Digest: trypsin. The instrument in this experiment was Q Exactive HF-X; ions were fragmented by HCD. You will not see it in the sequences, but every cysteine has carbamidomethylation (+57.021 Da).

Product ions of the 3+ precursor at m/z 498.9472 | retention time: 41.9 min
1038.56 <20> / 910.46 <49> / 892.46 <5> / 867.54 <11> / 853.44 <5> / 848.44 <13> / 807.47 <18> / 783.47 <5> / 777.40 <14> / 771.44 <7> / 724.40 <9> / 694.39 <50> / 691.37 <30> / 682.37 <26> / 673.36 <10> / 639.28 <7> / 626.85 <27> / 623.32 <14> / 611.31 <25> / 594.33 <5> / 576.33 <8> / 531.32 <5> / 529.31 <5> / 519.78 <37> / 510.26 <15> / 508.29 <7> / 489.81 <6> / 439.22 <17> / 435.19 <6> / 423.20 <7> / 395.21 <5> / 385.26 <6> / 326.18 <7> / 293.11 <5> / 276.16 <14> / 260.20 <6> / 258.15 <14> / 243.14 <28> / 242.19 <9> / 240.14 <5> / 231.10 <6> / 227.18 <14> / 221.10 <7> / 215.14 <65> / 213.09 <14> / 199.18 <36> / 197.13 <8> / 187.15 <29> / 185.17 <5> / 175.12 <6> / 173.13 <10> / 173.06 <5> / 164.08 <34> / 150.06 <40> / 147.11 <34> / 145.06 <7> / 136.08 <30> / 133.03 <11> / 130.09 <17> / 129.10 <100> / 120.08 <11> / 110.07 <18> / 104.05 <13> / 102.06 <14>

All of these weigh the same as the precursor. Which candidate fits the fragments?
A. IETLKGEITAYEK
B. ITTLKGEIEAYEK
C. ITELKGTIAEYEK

A, namely IETLKGEITAYEK.

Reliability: firm, 99%
Peaks accounted for:
m/z 129.10: y1-H2O
m/z 215.14: a2
m/z 910.46: y8
m/z 519.78: y9^2+
m/z 147.11: y1
m/z 136.08: imm(Y)
m/z 691.37: y12^2+
m/z 243.14: b2
m/z 626.85: y11^2+
m/z 682.37: y12-H2O^2+
m/z 611.31: y5
m/z 1038.56: y9
m/z 130.09: y1-NH3
m/z 439.22: y3
m/z 510.26: y4
m/z 276.16: y2
m/z 102.06: imm(E)
m/z 258.15: y2-H2O
m/z 213.09: internal-ET-H2O
m/z 724.40: y6
m/z 242.19: internal-LK
m/z 576.33: y10^2+
m/z 326.18: b3-H2O
m/z 771.44: b7
m/z 231.10: internal-ET
m/z 892.46: y8-H2O
m/z 293.11: internal-YE
m/z 853.44: y7